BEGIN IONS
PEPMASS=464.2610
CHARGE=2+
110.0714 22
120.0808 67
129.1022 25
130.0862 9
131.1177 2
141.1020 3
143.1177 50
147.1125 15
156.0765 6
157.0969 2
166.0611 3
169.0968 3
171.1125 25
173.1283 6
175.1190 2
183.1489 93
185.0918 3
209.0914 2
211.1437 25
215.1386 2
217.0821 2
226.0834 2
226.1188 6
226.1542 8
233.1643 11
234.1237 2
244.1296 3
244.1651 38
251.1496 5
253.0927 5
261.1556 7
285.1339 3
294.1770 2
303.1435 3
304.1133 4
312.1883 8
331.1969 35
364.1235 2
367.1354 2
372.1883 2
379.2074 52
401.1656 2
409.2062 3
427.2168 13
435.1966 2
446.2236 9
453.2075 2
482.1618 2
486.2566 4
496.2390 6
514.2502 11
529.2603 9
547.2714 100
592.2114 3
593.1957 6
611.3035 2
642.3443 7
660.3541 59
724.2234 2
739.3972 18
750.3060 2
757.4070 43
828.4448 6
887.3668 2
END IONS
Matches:
1. VAPITDSPK (confident)
Error: +0.2 ppm; Protein match: 6-phosphogluconolactonase (LOC118279364, A0A2H1WMK7); Observed mass: 926.507 Da; Order not fixed by the main ion series: none
Ions assigned:
129.10,y1-H2O
130.09,y1-NH3
141.10,int AP-CO
143.12,a2
147.11,y1
157.10,int SP-CO
169.10,int AP
171.11,b2
183.15,int PI-CO
185.09,int SP
211.14,int PI
215.14,int IT
217.08,int TD
226.15,y2-H2O
244.17,y2
304.11,int TDS
331.20,y3
379.21,y7(2+)
401.17,int TDSP
427.22,int PITD
446.22,y4
514.25,int PITDS
529.26,y5-H2O
547.27,y5
611.30,int PITDSP
642.34,y6-H2O
660.35,y6
739.40,y7-H2O
757.41,y7
828.44,y8

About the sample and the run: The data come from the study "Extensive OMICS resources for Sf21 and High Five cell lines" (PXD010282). Organisms in this study: Spodoptera frugiperda and Trichoplusia ni. The sample: strain: Sf21; material: cells; extract: tryptic peptides, high pH reversed-phase prefractionated; method: MaxQuant Andromeda peak list, HCD FTMS. Digestion was done with trypsin. Processing: isotope clusters collapsed and converted to charge 1; other peaks left as measured.